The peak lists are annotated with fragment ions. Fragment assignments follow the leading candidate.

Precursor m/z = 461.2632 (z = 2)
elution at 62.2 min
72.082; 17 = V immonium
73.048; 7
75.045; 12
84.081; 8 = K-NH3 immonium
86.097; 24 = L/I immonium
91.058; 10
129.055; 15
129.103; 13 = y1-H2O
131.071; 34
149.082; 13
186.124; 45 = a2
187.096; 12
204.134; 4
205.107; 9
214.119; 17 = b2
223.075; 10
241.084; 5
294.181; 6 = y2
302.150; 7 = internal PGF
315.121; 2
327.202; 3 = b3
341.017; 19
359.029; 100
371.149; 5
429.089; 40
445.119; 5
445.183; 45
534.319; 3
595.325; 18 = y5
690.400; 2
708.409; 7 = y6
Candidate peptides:
  NVLPGFFK (highly likely)
Modified residues: none; Intensity explained: 32%; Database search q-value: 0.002; Organism: Plasmodium falciparum

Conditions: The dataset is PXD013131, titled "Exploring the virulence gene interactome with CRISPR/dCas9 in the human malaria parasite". The sample analysed here came from Plasmodium falciparum 3D7. Recorded for this sample: strain: 3D7. The digestion used trypsin. Fragmentation was carried out by HCD, with Q Exactive HF-X as the instrument.